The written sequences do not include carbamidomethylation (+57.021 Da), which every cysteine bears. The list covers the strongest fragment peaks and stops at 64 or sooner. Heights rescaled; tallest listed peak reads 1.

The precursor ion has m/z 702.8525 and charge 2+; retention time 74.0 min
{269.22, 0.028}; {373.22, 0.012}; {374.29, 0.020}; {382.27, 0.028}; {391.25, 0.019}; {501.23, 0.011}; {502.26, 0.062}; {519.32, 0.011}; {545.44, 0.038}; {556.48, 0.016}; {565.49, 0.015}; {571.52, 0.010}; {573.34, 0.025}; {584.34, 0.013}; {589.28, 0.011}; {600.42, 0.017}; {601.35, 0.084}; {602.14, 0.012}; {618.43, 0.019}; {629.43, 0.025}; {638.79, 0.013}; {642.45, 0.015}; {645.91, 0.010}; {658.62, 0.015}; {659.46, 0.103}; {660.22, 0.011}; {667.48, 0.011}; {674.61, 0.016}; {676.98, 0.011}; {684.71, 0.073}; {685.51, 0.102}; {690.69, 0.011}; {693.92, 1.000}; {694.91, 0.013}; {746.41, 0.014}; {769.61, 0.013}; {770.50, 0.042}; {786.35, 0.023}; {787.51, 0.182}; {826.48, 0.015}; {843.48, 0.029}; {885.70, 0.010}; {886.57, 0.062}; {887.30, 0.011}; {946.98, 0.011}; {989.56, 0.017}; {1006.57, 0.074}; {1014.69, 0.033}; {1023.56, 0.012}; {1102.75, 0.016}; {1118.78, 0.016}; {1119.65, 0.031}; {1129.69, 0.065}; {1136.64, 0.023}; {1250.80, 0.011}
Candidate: QFDQVQNYINK(+8.01)
Confidence: 99%
Modifications: a heavy SILAC label on K11 | Bonds covered: 8 of 10 | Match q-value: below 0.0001 | Measured neutral mass: 1403.690 Da | Residues whose order the peaks leave open: Q1-F2, N10-K11
Assigned peaks: 269.22 = y2 | 374.29 = b3-NH3 | 382.27 = y3 | 502.26 = b4-NH3 | 545.44 = y4 | 601.35 = b5-NH3 | 659.46 = y5 | 693.92 = precursor-H2O(2+) | 770.50 = y6-NH3 | 787.51 = y6 | 843.48 = b7-NH3 | 886.57 = y7 | 1006.57 = b8-NH3 | 1014.69 = y8 | 1119.65 = b9-NH3 | 1129.69 = y9 | 1136.64 = b9

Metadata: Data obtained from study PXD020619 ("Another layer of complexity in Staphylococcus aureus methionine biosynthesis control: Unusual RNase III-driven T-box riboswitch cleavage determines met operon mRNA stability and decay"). Organism(s): Staphylococcus aureus subsp. aureus str. Newman. Cleaved with trypsin. Spectra were acquired by CID fragmentation. Expect fragment mass errors of up to 0.5 m/z.